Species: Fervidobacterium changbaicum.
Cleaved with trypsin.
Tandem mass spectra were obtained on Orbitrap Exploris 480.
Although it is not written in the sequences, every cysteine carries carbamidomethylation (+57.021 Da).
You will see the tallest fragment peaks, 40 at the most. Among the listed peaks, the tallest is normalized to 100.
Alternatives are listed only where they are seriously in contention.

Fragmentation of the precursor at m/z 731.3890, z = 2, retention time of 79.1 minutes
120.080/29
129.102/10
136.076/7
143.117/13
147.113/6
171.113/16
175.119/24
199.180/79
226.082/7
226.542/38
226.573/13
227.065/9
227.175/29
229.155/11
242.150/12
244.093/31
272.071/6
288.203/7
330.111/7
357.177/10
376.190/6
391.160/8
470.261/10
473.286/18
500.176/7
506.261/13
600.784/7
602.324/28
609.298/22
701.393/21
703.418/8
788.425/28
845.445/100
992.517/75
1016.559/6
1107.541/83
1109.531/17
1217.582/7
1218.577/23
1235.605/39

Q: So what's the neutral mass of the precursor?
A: 1460.763 Da, from (m/z − 1.00728) × 2.

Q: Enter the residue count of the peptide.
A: Number of residues: 13.

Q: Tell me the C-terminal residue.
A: Arginine [R].

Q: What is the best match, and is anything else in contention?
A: LLQDFGSVENALR - firm, 99%

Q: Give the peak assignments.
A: 845.445 y8+ | 1107.541 y10+ | 199.180 a2+ | 992.517 y9+ | 1235.605 y11+ | 244.093 internal QD | 227.175 b2+ | 120.080 immonium F | 788.425 y7+ | 602.324 y5+ | 175.119 y1+ | 1218.577 y11-NH3+ | 609.298 y11-H2O++ | 701.393 y6+ | 473.286 y4+ | 242.150 internal LQ | 357.177 internal LQD | 470.261 b4+ | 391.160 internal QDF | 288.203 y2+ | 1217.582 y11-H2O+

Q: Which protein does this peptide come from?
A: DNA polymerase I (polA, A0ABX5QPK4), residues 213 to 225.